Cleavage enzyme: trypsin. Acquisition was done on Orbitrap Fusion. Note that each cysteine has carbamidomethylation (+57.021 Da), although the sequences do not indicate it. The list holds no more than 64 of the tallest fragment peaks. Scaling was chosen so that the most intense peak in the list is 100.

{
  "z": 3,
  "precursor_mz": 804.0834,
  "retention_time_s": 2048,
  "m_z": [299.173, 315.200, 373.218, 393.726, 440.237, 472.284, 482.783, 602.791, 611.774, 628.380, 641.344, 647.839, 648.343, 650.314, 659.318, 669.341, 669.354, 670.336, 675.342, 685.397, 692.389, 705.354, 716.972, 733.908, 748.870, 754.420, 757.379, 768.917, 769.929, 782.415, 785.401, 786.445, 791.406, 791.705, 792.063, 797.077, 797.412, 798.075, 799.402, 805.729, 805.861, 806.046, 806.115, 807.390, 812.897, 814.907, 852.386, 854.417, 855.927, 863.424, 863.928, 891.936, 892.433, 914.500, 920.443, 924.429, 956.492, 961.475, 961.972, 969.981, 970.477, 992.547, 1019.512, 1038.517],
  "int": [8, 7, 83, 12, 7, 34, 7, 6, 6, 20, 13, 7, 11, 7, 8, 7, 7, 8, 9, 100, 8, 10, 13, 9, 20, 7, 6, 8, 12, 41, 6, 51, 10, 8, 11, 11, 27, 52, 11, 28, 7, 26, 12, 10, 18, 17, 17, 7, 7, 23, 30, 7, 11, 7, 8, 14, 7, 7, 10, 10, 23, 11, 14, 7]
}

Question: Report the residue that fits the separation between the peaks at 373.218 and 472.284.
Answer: gap=99.066; residue=valine (V); residue mass=99.068

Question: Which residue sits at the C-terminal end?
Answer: Residue: arginine (R).

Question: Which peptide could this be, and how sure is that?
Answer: TGYPHLLPITNSDSQTGGVVPTR, 99%

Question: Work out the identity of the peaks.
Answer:
373.22 y_3+
393.73 y_8++
440.24 b_8++
472.28 y_4+
628.38 y_6+
647.84 b_12++
650.31 y_13-H2O++
659.32 y_13++
669.34 b_6+
685.40 y_7+
705.35 b_13++
748.87 b_14++
754.42 a_7+
757.38 y_15-H2O++
782.42 b_7+
786.45 y_8+
798.08 p-H2O+++
812.90 b_15++
814.91 y_16++
854.42 b_16-H2O++
863.42 b_16++
863.93 b_16++ 13C
891.94 b_17++
892.43 b_17++ 13C
914.50 y_9+
920.44 b_18++
961.48 b_19-NH3++
961.97 b_19-NH3++ 13C
969.98 b_19++
992.55 b_9+
1019.51 b_20++